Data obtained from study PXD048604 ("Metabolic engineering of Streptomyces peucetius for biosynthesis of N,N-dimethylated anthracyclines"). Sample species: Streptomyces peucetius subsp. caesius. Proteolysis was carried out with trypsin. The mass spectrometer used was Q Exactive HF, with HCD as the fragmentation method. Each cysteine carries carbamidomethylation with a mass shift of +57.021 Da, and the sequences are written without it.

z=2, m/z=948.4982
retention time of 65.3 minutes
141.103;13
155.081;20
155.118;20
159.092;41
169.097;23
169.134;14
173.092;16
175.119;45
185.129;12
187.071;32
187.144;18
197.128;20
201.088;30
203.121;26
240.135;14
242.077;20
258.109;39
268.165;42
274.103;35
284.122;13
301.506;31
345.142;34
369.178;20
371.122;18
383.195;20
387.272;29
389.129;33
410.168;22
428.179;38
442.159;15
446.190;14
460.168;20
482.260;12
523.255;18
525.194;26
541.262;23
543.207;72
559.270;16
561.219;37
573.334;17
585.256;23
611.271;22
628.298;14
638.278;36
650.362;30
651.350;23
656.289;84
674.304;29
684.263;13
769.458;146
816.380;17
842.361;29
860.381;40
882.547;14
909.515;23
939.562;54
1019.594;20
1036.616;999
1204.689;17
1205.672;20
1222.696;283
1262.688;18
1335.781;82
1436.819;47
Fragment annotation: y(1) (175.119), y(3) (387.272), y(5) (573.334), y(7) (769.458), y(8) (882.547), y(9) (939.562), y(10) (1036.616), y(11) (1222.696), y(12) (1335.781), y(13) (1436.819), b(4) (389.129), b(5) (460.168), b(6) (561.219), b(7) (674.304), b(8) (860.381), y(10)-NH3 (1019.594), y(11)-H2O (1204.689), y(11)-NH3 (1205.672), b(3)-H2O (242.077), b(4)-H2O (371.122), b(5)-H2O (442.159), b(6)-H2O (543.207), b(7)-H2O (656.289), b(8)-H2O (842.361), PG internal (155.081), PV-CO internal (169.134), AT internal (173.092), GE internal (187.071), PV internal (197.128), EA internal (201.088), GEA internal (258.109), PGL internal (268.165), SGE internal (274.103), SGEA internal (345.142), PVGE internal (383.195), PVGEV internal (482.260), immonium W (159.092)
Candidate sequences: {"DSGEATLWPGLPVGEVIR": "99%"}
Chemical formula: C85H134N22O27
Theoretical neutral mass: 1894.9789 Da
Cleavages seen: 11 of 17
Protein: SUKH-4 family immunity protein (OGH68_14425, A0ABY6I9A0)
Position in protein: 61-78
Species: Streptomyces peucetius
Measured neutral mass: 1894.982 Da